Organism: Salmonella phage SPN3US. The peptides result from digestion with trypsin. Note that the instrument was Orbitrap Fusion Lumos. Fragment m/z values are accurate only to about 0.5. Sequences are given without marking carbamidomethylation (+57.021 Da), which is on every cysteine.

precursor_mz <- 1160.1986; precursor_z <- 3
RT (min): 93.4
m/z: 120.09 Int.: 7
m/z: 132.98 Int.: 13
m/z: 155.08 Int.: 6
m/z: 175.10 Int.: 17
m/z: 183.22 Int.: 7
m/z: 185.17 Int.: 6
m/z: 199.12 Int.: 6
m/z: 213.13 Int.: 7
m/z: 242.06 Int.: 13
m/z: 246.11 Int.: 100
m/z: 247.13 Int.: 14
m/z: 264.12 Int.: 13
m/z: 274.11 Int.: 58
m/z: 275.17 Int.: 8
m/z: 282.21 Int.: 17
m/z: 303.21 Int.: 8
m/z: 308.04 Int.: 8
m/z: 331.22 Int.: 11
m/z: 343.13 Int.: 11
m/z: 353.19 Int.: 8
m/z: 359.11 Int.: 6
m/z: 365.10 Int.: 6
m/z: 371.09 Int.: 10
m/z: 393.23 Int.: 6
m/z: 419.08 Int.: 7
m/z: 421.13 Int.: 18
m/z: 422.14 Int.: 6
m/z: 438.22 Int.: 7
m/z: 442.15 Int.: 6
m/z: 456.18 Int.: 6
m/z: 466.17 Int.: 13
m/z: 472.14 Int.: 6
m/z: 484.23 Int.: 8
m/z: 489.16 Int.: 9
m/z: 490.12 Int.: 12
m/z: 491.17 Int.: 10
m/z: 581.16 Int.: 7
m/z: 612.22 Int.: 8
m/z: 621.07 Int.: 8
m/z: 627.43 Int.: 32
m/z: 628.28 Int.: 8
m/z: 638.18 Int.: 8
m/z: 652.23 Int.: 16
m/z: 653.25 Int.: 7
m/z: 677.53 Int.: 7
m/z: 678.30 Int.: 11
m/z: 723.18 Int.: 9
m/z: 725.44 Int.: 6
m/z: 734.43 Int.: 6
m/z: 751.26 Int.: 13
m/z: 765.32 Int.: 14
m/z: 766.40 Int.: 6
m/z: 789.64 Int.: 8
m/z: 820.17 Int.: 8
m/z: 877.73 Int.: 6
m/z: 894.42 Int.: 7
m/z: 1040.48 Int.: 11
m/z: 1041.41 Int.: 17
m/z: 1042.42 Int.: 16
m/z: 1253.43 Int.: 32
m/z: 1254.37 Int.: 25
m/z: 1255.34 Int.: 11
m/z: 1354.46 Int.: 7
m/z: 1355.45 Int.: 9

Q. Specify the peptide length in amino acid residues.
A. Residue count: 29.

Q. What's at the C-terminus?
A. Arginine, R.

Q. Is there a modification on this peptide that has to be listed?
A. Negative.

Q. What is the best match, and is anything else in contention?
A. CIFCGLCEEACPTTAIQLTPDFELGEYKR
Estimated confidence: confident

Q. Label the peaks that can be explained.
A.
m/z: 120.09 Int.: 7 immonium F
m/z: 132.98 Int.: 13 a1
m/z: 155.08 Int.: 6 ?
m/z: 175.10 Int.: 17 y1
m/z: 183.22 Int.: 7 ?
m/z: 185.17 Int.: 6 ?
m/z: 199.12 Int.: 6 ?
m/z: 213.13 Int.: 7 ?
m/z: 242.06 Int.: 13 ?
m/z: 246.11 Int.: 100 a2
m/z: 247.13 Int.: 14 ?
m/z: 264.12 Int.: 13 ?
m/z: 274.11 Int.: 58 b2
m/z: 275.17 Int.: 8 ?
m/z: 282.21 Int.: 17 ?
m/z: 303.21 Int.: 8 y2
m/z: 308.04 Int.: 8 ?
m/z: 331.22 Int.: 11 ?
m/z: 343.13 Int.: 11 ?
m/z: 353.19 Int.: 8 ?
m/z: 359.11 Int.: 6 ?
m/z: 365.10 Int.: 6 ?
m/z: 371.09 Int.: 10 ?
m/z: 393.23 Int.: 6 a3
m/z: 419.08 Int.: 7 ?
m/z: 421.13 Int.: 18 b3
m/z: 422.14 Int.: 6 b3 M+1
m/z: 438.22 Int.: 7 ?
m/z: 442.15 Int.: 6 ?
m/z: 456.18 Int.: 6 ?
m/z: 466.17 Int.: 13 y3
m/z: 472.14 Int.: 6 ?
m/z: 484.23 Int.: 8 ?
m/z: 489.16 Int.: 9 ?
m/z: 490.12 Int.: 12 ?
m/z: 491.17 Int.: 10 ?
m/z: 581.16 Int.: 7 b4
m/z: 612.22 Int.: 8 ?
m/z: 621.07 Int.: 8 ?
m/z: 627.43 Int.: 32 y10^2
m/z: 628.28 Int.: 8 ?
m/z: 638.18 Int.: 8 b5
m/z: 652.23 Int.: 16 y5
m/z: 653.25 Int.: 7 y5 M+1
m/z: 677.53 Int.: 7 ?
m/z: 678.30 Int.: 11 y11^2
m/z: 723.18 Int.: 9 a6
m/z: 725.44 Int.: 6 ?
m/z: 734.43 Int.: 6 y12^2
m/z: 751.26 Int.: 13 b6
m/z: 765.32 Int.: 14 y6
m/z: 766.40 Int.: 6 y6 M+1
m/z: 789.64 Int.: 8 ?
m/z: 820.17 Int.: 8 ?
m/z: 877.73 Int.: 6 ?
m/z: 894.42 Int.: 7 y7
m/z: 1040.48 Int.: 11 y18^2 or b8
m/z: 1041.41 Int.: 17 y8
m/z: 1042.42 Int.: 16 ?
m/z: 1253.43 Int.: 32 y10
m/z: 1254.37 Int.: 25 y10 M+1
m/z: 1255.34 Int.: 11 ?
m/z: 1354.46 Int.: 7 y11
m/z: 1355.45 Int.: 9 ?

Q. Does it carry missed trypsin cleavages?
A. Yes; the enzyme missed 1, after K28.

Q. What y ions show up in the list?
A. y1, y2, y3, y5, y6, y7, y8, y10, y11 and y12.